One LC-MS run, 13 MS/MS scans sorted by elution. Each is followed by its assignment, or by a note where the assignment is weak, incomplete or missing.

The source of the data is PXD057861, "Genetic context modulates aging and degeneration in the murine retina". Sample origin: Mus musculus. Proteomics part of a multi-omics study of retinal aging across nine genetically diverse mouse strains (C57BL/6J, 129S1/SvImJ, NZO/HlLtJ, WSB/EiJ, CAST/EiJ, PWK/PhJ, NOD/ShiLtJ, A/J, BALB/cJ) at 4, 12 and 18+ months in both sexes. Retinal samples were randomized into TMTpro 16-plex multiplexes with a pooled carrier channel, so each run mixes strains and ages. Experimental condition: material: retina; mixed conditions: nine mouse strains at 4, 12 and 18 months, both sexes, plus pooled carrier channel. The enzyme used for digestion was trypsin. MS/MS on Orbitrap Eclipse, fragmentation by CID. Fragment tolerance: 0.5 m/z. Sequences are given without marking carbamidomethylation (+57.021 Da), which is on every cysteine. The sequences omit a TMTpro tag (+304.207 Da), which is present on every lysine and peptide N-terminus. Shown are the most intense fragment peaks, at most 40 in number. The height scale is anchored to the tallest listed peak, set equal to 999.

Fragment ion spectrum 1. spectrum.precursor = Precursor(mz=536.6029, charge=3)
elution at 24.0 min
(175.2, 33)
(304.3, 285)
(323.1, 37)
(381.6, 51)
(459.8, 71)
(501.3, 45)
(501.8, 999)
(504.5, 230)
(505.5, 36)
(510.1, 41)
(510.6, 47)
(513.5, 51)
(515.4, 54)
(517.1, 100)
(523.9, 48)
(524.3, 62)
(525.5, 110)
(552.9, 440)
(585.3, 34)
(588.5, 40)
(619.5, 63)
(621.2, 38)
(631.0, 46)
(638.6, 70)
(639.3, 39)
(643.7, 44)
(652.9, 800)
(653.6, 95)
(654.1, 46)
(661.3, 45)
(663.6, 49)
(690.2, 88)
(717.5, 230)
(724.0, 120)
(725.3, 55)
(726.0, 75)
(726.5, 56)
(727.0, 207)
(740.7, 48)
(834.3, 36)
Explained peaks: {"y1 +R": 175.2, "y2 +E": 304.3, "y5 +DAE": 619.5, "b5^2": 459.8, "b7^2 +AD": 552.9, "b8^2 +A": 588.5, "b9^2 +E": 652.9, "b10^2 +E": 717.5, "y4 or a2": 504.5}
Matches: {"RAQEEADAEER": 0.85}
Mods: only the fixed ones
Error: -0.2 ppm
Bond coverage: 6 of 10
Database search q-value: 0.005

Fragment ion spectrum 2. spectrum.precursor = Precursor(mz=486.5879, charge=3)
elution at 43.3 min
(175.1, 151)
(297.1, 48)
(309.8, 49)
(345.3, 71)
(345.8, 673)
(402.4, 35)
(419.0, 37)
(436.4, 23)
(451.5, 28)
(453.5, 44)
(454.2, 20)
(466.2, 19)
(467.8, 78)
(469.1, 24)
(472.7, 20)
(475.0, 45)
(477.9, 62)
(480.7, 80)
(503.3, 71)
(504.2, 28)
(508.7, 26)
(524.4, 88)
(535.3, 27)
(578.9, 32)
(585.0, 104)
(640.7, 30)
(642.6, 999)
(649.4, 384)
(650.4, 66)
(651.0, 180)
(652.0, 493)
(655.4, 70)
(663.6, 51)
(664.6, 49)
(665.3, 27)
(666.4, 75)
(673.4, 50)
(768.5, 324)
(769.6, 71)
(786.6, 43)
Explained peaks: {"y1 +R": 175.1, "b8^2": 642.6, "parent-18^3": 480.7}
Matches: {"QCATNQYLR": 0.60}

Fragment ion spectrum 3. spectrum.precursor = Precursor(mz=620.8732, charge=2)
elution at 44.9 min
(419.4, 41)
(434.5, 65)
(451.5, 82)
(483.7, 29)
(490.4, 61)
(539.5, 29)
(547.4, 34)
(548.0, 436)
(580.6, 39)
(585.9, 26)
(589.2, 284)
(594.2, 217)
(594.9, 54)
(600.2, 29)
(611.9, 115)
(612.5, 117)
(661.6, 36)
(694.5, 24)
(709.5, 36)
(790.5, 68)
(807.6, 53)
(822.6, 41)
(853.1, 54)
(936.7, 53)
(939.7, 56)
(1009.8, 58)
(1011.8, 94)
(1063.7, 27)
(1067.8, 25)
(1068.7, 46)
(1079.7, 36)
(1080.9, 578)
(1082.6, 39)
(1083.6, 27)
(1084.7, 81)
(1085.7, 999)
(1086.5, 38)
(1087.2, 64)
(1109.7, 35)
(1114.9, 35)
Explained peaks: nothing assigned
Matches: no confident match

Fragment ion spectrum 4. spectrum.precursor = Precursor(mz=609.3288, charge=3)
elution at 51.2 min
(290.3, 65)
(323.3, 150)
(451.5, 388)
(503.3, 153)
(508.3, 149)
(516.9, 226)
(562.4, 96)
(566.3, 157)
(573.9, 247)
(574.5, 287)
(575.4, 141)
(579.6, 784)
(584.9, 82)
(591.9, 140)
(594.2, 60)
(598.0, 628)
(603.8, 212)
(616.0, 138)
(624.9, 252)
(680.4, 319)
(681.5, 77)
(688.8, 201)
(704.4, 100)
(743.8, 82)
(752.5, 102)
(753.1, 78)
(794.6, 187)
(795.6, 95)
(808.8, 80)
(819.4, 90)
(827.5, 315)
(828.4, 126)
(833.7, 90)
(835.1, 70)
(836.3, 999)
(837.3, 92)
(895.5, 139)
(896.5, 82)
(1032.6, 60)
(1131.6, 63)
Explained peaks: nothing assigned
Matches: no reliable match

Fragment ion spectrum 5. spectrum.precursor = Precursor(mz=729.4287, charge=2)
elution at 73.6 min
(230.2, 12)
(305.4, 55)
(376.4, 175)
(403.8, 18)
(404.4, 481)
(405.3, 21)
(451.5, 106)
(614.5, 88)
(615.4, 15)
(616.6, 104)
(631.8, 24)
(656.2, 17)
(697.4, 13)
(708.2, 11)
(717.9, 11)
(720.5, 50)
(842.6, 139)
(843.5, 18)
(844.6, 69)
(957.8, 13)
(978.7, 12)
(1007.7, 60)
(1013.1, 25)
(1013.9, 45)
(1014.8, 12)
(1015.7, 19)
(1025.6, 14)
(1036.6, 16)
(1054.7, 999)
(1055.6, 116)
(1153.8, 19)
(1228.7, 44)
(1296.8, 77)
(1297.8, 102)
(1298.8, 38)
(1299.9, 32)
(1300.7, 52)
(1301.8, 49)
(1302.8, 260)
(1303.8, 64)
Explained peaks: {"y1 +K": 451.5, "y2 +Y": 614.5, "y4 +DI": 842.6, "y6 +PD": 1054.7, "b1 +V": 404.4, "b3 +PD": 616.6, "b5 +DI": 844.6, "b6 +Y": 1007.7, "a1": 376.4, "parent-18^2": 720.5, "b1 isotope": 405.3, "y2 isotope": 615.4, "y4 isotope": 843.5, "y6 isotope": 1055.6}
Matches: {"VPDDIYK": 0.70}

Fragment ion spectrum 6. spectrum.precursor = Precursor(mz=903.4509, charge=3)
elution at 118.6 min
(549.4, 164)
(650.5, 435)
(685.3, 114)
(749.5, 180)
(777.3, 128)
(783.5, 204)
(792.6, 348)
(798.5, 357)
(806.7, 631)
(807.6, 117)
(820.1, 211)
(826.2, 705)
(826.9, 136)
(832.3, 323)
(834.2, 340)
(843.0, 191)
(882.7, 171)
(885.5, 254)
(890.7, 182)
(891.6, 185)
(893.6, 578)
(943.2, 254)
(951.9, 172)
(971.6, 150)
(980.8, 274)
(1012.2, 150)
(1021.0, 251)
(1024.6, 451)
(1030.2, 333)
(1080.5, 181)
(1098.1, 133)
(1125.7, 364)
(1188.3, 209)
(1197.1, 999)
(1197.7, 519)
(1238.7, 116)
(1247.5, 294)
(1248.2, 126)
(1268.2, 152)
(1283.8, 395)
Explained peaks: nothing assigned
Matches: no reliable match

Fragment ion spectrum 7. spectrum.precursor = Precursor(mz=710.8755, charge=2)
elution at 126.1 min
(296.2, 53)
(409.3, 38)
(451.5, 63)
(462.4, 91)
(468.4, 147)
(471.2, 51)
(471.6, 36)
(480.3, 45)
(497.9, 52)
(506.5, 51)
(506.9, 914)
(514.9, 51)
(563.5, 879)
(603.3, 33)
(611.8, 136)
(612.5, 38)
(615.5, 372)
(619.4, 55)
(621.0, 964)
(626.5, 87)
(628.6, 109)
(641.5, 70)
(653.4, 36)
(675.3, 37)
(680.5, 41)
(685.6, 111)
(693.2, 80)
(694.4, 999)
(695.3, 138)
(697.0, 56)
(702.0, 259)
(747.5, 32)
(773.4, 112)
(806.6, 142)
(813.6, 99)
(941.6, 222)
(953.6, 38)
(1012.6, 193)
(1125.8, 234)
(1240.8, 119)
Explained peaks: nothing assigned
Matches: no confident match

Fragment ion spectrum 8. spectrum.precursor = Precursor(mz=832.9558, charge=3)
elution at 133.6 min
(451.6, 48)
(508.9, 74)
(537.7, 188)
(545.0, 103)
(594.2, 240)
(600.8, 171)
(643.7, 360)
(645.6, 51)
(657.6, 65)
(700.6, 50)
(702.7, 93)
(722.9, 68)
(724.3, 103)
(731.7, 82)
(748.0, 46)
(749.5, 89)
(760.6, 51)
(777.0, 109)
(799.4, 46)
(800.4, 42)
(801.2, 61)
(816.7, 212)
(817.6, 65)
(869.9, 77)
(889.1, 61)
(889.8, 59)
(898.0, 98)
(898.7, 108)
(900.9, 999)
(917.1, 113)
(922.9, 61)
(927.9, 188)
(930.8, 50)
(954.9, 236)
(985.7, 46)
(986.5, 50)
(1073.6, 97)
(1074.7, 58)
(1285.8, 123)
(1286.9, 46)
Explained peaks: nothing assigned
Matches: no peptide assigned

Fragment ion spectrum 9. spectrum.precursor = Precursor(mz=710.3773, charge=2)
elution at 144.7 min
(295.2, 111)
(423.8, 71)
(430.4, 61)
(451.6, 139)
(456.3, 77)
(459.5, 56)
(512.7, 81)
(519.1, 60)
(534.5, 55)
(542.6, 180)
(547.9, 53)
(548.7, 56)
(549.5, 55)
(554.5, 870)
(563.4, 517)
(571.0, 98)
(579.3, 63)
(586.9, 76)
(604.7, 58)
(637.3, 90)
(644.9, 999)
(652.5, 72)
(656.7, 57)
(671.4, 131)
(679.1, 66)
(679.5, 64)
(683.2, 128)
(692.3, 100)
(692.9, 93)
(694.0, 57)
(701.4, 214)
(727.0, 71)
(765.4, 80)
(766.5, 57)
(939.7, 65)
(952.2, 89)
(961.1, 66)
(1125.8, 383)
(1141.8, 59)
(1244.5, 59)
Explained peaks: nothing assigned
Matches: none found

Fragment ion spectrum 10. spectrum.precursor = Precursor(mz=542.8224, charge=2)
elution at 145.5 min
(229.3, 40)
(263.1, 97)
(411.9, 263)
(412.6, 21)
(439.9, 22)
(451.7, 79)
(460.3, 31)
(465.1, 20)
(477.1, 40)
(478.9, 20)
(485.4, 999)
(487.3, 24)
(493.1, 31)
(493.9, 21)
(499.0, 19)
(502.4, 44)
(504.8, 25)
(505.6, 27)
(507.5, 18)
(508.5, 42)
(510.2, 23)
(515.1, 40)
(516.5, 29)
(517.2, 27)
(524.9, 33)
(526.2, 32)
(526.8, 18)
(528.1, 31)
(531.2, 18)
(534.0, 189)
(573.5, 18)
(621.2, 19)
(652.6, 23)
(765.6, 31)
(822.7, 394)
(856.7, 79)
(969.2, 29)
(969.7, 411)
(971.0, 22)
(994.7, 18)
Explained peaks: nothing assigned
Matches: none found

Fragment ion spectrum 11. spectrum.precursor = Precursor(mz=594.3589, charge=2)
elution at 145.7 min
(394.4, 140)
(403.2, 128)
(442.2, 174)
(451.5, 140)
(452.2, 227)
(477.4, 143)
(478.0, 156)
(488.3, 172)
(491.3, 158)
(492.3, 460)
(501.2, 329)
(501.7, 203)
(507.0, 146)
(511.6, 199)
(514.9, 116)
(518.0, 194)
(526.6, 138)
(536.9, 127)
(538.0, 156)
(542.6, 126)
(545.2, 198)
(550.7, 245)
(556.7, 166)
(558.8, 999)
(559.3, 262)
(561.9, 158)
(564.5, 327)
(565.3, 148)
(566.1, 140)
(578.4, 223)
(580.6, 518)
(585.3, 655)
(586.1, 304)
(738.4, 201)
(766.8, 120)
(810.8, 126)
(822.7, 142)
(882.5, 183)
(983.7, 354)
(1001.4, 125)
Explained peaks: nothing assigned
Matches: no peptide assigned

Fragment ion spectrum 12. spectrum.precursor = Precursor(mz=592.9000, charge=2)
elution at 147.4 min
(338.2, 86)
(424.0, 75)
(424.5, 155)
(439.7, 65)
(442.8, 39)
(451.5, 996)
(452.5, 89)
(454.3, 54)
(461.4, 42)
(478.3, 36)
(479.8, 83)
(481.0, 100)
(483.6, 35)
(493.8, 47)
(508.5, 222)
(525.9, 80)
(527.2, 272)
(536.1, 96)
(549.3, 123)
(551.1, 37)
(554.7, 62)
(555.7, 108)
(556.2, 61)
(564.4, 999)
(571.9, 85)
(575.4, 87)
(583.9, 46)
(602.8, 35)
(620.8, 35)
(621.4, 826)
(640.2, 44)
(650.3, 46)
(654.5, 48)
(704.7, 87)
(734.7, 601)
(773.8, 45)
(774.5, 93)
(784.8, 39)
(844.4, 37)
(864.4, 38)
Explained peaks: nothing assigned
Matches: no reliable match

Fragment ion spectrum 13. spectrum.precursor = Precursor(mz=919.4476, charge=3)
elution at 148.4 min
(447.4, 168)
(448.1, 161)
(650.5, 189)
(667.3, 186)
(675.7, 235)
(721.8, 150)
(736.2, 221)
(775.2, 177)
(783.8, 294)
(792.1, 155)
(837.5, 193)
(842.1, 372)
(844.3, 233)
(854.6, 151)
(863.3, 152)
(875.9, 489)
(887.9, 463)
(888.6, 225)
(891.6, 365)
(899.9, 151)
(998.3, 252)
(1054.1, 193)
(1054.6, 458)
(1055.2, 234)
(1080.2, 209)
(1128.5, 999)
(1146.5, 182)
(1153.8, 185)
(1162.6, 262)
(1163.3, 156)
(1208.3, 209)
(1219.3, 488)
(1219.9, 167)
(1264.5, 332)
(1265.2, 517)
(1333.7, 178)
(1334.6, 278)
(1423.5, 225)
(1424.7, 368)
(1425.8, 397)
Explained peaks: nothing assigned
Matches: unidentified